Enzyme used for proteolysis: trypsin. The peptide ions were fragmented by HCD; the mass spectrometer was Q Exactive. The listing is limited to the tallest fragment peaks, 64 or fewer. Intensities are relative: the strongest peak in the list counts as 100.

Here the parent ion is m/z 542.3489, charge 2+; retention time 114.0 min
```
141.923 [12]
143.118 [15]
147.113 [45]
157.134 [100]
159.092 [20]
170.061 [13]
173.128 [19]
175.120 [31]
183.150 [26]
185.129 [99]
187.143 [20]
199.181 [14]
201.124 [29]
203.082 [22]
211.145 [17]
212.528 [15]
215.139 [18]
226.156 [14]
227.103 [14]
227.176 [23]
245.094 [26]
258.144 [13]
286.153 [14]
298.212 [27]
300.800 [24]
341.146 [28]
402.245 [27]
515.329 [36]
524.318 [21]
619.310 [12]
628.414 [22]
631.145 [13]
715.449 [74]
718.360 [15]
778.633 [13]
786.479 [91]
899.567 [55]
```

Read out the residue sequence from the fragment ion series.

The precursor, m/z 542.3489 with charge state 2+, has neutral mass 1082.683 Da.

The y series is read from the C-terminus and starts from water plus a proton (19.018):
y1 175.120: +156.102 = R
y3 402.245: +227.125 = maybe A + R, or L/I + N, or Q + V; order not shown
y4 515.329: +113.084 = L/I
y5 628.414: +113.085 = L/I
y6 715.449: +87.035 = S
y7 786.479: +71.030 = A
y8 899.567: +113.088 = L/I
Remaining mass between the last y ion and MH+: 184.12 = maybe A + L/I; order not shown

b ions read from the N-terminal end; the starting point is a proton (1.007):
b2 185.129: +184.122 = maybe A + L/I; order not shown
b3 298.212: +113.083 = L/I

That gives [184.122 Da]LASLL[227.125 Da]R; these steps do not settle the rest. L = Leu or Ile.

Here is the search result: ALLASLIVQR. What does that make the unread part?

AL accounts for the 184.122 gap (calc. 184.121).
VQ accounts for the 227.125 gap (calc. 227.127).
Total: 1082.681 Da calculated, 1082.683 Da from the precursor.

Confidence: confident
Peak labels:
y1	175.120
y3	402.245
y4	515.329
y5	628.414
y6	715.449
y7	786.479
y8	899.567
b2	185.129
b3	298.212
y2-NH3	286.153
a2	157.134
int(SL-CO)	173.128
int(LL-CO)	199.181
int(SL)	201.124
int(LL)	227.176